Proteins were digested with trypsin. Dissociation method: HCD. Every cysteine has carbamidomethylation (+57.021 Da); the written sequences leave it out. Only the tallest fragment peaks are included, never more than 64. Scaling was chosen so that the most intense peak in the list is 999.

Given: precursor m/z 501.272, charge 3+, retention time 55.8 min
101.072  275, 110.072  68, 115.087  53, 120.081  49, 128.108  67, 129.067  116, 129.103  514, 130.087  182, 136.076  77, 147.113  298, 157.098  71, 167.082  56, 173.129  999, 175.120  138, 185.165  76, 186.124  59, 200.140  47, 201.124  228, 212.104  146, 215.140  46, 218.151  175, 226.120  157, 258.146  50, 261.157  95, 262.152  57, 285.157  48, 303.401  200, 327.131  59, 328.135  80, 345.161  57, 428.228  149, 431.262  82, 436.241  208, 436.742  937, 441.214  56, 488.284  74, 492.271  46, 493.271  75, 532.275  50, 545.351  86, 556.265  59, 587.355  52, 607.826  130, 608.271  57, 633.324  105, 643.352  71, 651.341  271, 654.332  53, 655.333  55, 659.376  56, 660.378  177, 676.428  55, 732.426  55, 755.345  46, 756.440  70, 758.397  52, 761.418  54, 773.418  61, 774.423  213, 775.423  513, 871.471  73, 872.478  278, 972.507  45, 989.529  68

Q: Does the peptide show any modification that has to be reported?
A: Negative.

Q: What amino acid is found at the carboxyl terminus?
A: The residue is lysine (K).

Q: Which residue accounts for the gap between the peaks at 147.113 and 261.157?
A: The gap equals 114.044 and corresponds to asparagine (N), which has a residue mass of 114.043.

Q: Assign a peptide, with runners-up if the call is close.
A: SISPQQEKETLNK (prob. 99%)

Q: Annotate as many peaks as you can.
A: 147.113 = y1; 261.157 = y2; 732.426 = y6; 989.529 = y8; 607.826 = y10^2+; 651.341 = y11^2+; 201.124 = b2; 129.103 = y1-18; 130.087 = y1-17; 972.507 = y8-17; 556.265 = b10-17^2+; 173.129 = a2; 441.214 = int. SPQQ; 101.072 = immonium Q

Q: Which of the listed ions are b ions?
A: b2.

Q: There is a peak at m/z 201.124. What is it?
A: m/z 201.124 corresponds to b2, i.e. the first 2 residues (SI), charge 1+.

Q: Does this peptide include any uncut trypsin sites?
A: Yes; the enzyme missed 1, after K8.

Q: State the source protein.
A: ATP synthase subunit b, mitochondrial (ATPsynB, Q94516), residues 216 to 228.